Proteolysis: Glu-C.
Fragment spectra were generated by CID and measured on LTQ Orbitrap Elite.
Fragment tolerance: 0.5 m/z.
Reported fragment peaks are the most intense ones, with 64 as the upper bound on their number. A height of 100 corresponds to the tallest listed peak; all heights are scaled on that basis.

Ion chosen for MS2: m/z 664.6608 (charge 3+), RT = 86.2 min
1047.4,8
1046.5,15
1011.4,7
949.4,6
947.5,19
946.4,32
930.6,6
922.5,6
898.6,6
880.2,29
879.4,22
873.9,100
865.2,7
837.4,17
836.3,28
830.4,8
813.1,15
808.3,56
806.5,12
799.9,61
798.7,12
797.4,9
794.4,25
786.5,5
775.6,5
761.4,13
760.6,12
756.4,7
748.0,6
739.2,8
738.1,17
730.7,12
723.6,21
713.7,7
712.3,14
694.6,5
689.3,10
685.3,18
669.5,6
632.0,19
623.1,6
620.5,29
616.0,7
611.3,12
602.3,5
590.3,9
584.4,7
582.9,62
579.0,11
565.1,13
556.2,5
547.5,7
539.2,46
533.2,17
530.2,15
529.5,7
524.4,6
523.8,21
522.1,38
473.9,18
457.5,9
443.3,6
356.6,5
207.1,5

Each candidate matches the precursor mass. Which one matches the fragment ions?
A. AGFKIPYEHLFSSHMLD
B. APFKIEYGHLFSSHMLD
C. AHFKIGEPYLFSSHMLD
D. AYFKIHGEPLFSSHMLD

AYFKIHGEPLFSSHMLD, candidate D.

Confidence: high, 99%
Peaks accounted for: a(2) at 207.1, y(12)+++ at 457.5, b(8)++ at 473.9, b(9)++ at 522.1, y(9)++ at 523.8, b(14)+++ at 539.2, b(10)++ at 579.0, b(15)+++ at 582.9, y(5) at 602.3, b(16)+++ at 620.5, b(5) at 623.1, y(12)++ at 685.3, y(6) at 689.3, b(14)++ at 808.3, y(7) at 836.3, y(7) 13C at 837.4, y(15)++ at 879.4, b(8) at 946.4, b(8) 13C at 947.5, y(8) at 949.4, y(9) at 1046.5, y(9) 13C at 1047.4